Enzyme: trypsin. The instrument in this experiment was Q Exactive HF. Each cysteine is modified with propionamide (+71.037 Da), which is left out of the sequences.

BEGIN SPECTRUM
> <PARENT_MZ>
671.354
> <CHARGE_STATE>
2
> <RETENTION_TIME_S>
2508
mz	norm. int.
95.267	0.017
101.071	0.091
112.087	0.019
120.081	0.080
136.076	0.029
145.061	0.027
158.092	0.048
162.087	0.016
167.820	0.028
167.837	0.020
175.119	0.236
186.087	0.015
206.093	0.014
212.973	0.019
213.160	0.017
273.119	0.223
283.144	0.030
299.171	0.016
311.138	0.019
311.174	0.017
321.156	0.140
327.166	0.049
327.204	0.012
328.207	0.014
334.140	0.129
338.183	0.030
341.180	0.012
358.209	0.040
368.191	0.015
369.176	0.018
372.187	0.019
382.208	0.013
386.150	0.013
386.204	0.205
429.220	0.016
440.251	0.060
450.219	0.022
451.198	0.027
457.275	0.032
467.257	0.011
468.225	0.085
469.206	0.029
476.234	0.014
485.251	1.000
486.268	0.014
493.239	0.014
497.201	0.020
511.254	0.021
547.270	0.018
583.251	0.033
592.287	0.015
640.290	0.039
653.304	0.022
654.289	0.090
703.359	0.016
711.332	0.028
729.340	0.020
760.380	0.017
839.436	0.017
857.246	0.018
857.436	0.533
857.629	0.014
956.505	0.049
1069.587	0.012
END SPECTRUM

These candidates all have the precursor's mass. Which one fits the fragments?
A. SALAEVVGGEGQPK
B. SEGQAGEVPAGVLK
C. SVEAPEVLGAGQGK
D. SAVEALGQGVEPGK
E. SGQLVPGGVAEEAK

E, SGQLVPGGVAEEAK.

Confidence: 99%
What each peak is:
m/z 476.23: y4
m/z 547.27: y5
m/z 703.36: y7
m/z 760.38: y8
m/z 857.44: y9
m/z 429.22: y9(2+)
m/z 956.51: y10
m/z 1069.59: y11
m/z 145.06: b2
m/z 273.12: b3
m/z 386.20: b4
m/z 368.19: b4-H2O
m/z 369.18: b4-NH3
m/z 467.26: b5-H2O
m/z 358.21: a4
m/z 299.17: int. GQL
m/z 382.21: int. PGGVA
m/z 511.25: int. PGGVAE
m/z 101.07: immonium Q